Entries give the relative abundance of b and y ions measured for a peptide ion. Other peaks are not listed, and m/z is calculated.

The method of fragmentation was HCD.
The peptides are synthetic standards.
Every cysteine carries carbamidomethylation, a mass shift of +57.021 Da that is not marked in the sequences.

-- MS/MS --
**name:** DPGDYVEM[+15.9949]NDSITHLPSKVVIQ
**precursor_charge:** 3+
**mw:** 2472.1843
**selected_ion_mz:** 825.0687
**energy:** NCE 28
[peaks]
productMz = 147.076 ab = 9130 id = y1
productMz = 213.087 ab = 3623 id = b2
productMz = 260.160 ab = 6376 id = y2
productMz = 270.108 ab = 4926 id = b3
productMz = 359.229 ab = 724 id = y3
productMz = 385.135 ab = 9999 id = b4
productMz = 458.297 ab = 290 id = y4
productMz = 510.814 ab = 1014 id = y9²⁺
productMz = 548.199 ab = 6523 id = b5
productMz = 561.338 ab = 580 id = y10²⁺
productMz = 586.392 ab = 290 id = y5
productMz = 647.267 ab = 5795 id = b6
productMz = 661.396 ab = 435 id = y12²⁺
productMz = 718.909 ab = 290 id = y13²⁺
productMz = 770.477 ab = 8842 id = y7
productMz = 775.930 ab = 1449 id = y14²⁺
productMz = 776.310 ab = 1305 id = b7
productMz = 795.822 ab = 1739 id = b14²⁺
productMz = 849.448 ab = 1883 id = y15²⁺
productMz = 852.365 ab = 1305 id = b15²⁺
productMz = 883.561 ab = 1739 id = y8
productMz = 913.969 ab = 4782 id = y16²⁺
productMz = 963.504 ab = 3332 id = y17²⁺
productMz = 1008.454 ab = 290 id = b18²⁺
productMz = 1020.620 ab = 870 id = y9
productMz = 1045.035 ab = 2319 id = y18²⁺
productMz = 1102.549 ab = 1160 id = y19²⁺
productMz = 1107.523 ab = 1014 id = b20²⁺
productMz = 1121.668 ab = 1014 id = y10
productMz = 1131.060 ab = 1594 id = y20²⁺
productMz = 1164.065 ab = 435 id = b21²⁺

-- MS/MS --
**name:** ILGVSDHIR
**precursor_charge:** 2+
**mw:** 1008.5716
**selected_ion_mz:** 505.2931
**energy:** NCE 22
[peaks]
productMz = 175.119 ab = 400 id = y1
productMz = 227.175 ab = 4099 id = b2
productMz = 284.197 ab = 1200 id = b3
productMz = 288.203 ab = 200 id = y2
productMz = 363.698 ab = 200 id = y6²⁺
productMz = 383.265 ab = 700 id = b4
productMz = 392.209 ab = 4599 id = y7²⁺
productMz = 425.262 ab = 500 id = y3
productMz = 448.751 ab = 4399 id = y8²⁺
productMz = 540.289 ab = 400 id = y4
productMz = 627.321 ab = 3501 id = y5
productMz = 722.383 ab = 100 id = b7
productMz = 726.389 ab = 500 id = y6
productMz = 783.411 ab = 9999 id = y7
productMz = 835.467 ab = 200 id = b8

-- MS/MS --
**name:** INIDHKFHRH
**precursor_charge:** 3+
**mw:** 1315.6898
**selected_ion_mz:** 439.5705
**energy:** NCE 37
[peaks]
productMz = 156.077 ab = 5600 id = y1
productMz = 228.134 ab = 3701 id = b2
productMz = 312.178 ab = 3899 id = y2
productMz = 362.704 ab = 3899 id = y5²⁺
productMz = 431.233 ab = 5898 id = y6²⁺
productMz = 449.237 ab = 5200 id = y3
productMz = 488.747 ab = 1999 id = y7²⁺
productMz = 545.289 ab = 1700 id = y8²⁺
productMz = 596.305 ab = 9999 id = y4
productMz = 602.310 ab = 1800 id = y9²⁺
productMz = 724.400 ab = 9999 id = y5
productMz = 861.459 ab = 3300 id = y6
productMz = 976.486 ab = 2700 id = y7

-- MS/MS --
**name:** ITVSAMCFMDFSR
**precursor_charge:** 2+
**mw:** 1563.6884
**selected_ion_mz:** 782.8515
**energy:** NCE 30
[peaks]
productMz = 175.119 ab = 1200 id = y1
productMz = 215.139 ab = 3300 id = b2
productMz = 262.151 ab = 800 id = y2
productMz = 401.239 ab = 300 id = b4
productMz = 409.219 ab = 3100 id = y3
productMz = 524.246 ab = 1899 id = y4
productMz = 547.217 ab = 300 id = y8²⁺
productMz = 655.287 ab = 1899 id = y5
productMz = 802.355 ab = 3300 id = y6
productMz = 962.386 ab = 7299 id = y7
productMz = 1093.426 ab = 8700 id = y8
productMz = 1164.464 ab = 4899 id = y9
productMz = 1251.495 ab = 9999 id = y10
productMz = 1350.564 ab = 4299 id = y11
productMz = 1451.612 ab = 1000 id = y12

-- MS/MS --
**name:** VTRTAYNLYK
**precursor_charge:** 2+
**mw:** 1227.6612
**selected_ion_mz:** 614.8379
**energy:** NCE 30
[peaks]
productMz = 147.113 ab = 4499 id = y1
productMz = 201.123 ab = 300 id = b2
productMz = 310.176 ab = 5297 id = y2
productMz = 357.224 ab = 500 id = b3
productMz = 403.711 ab = 1700 id = b7²⁺
productMz = 423.260 ab = 800 id = y3
productMz = 460.253 ab = 1300 id = b8²⁺
productMz = 514.780 ab = 300 id = y8²⁺
productMz = 529.309 ab = 400 id = b5
productMz = 537.303 ab = 300 id = y4
productMz = 565.304 ab = 400 id = y9²⁺
productMz = 692.373 ab = 1300 id = b6
productMz = 806.416 ab = 7499 id = b7
productMz = 872.451 ab = 500 id = y7
productMz = 919.500 ab = 9999 id = b8
productMz = 1082.563 ab = 5097 id = b9

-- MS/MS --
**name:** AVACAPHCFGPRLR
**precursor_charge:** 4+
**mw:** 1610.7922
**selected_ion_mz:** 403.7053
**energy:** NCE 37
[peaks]
productMz = 171.113 ab = 2199 id = b2
productMz = 175.119 ab = 3200 id = y1
productMz = 242.150 ab = 200 id = b3
productMz = 271.182 ab = 200 id = y4²⁺
productMz = 288.203 ab = 700 id = y2
productMz = 299.693 ab = 200 id = y5²⁺
productMz = 348.184 ab = 2500 id = y8³⁺
productMz = 373.227 ab = 600 id = y6²⁺
productMz = 380.535 ab = 1500 id = y9³⁺
productMz = 453.242 ab = 4099 id = y7²⁺
productMz = 514.259 ab = 500 id = y13³⁺
productMz = 521.772 ab = 7797 id = y8²⁺
productMz = 541.357 ab = 400 id = y4
productMz = 570.298 ab = 9999 id = y9²⁺
productMz = 598.378 ab = 700 id = y5
productMz = 605.817 ab = 3401 id = y10²⁺
productMz = 685.832 ab = 800 id = y11²⁺
productMz = 721.351 ab = 400 id = y12²⁺
productMz = 745.447 ab = 1000 id = y6
productMz = 905.477 ab = 1400 id = y7
productMz = 1042.536 ab = 200 id = y8